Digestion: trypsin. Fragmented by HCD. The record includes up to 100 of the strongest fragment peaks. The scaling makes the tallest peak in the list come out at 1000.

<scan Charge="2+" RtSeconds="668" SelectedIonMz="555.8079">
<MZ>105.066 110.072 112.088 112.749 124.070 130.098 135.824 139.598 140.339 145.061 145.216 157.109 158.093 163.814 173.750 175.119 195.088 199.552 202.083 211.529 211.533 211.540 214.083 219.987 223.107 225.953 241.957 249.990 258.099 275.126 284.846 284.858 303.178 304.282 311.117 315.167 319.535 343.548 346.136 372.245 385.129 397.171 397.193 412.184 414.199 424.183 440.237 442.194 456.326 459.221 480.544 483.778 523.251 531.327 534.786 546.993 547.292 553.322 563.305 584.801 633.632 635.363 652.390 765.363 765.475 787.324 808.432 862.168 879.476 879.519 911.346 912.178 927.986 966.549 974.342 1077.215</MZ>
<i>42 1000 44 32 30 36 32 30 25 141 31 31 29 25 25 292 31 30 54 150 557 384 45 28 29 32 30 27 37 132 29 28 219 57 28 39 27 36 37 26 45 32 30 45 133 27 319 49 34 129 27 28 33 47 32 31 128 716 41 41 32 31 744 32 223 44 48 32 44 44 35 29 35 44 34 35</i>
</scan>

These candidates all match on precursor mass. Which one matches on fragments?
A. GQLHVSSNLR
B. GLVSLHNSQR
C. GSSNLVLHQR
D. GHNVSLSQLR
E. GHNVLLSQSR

Option: C; peptide: GSSNLVLHQR.

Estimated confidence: secure
Fragment assignments: 110.072 = immonium H | 652.390 = y5 | 553.322 = y4 | 440.237 = y3 | 175.119 = y1 | 765.475 = y6 | 303.178 = y2 | 145.061 = b2 | 459.221 = b5 | 547.292 = precursor-NH3++ | 202.083 = internal SN | 442.194 = b5-NH3 | 808.432 = b8 | 214.083 = b3-H2O | 112.088 = immonium R-NH3 | 966.549 = y8 | 879.519 = y7 | 315.167 = internal SNL | 346.136 = b4 | 635.363 = y5-NH3 | 157.109 = y1-H2O | 158.093 = y1-NH3 | 483.778 = y8++